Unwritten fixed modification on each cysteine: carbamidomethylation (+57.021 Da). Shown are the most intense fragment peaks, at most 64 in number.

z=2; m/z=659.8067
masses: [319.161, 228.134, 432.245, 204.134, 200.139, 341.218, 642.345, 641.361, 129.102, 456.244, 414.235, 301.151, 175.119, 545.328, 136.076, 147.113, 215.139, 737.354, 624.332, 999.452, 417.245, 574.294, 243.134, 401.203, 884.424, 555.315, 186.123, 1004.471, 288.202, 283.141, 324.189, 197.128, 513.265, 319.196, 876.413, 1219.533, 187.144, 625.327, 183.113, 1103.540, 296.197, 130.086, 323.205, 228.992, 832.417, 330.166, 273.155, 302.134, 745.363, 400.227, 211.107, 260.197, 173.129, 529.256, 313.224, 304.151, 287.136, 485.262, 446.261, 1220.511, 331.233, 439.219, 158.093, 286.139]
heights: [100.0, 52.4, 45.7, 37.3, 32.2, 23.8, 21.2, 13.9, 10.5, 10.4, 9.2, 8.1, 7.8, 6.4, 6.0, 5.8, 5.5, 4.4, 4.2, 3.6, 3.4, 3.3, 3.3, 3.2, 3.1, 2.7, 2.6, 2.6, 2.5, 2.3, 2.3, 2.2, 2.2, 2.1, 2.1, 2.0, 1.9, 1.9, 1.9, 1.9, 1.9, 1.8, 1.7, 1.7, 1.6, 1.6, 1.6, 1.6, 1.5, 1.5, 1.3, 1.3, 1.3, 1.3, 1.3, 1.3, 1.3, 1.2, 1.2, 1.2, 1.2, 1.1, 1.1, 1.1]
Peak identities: 175.119 [y1+] | 400.227 [y3+] | 574.294 [y5+] | 737.354 [y6+] | 884.424 [y7+] | 999.452 [y8+] | 1219.533 [y10+] | 158.093 [y1-NH3+] | 129.102 [a2+] | 136.076 [imm. Y]
Hits:
  VGYDFYSSPQR - high
Mods: none | Elemental formula: C60H83N15O19 | Calculated monoisotopic mass: 1317.5990 Da | Matched intensity: 9% | Bond coverage: 7 of 10 | Neutral mass: 1317.599 Da | Stretches of unproven order: G2-Y3, P9-Q10

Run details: Sample conditions: organism: Metallosphaera javensis; material: whole cells; treatment: none (host monoculture). Digestion enzyme: trypsin. Setup: Orbitrap Exploris 480, HCD.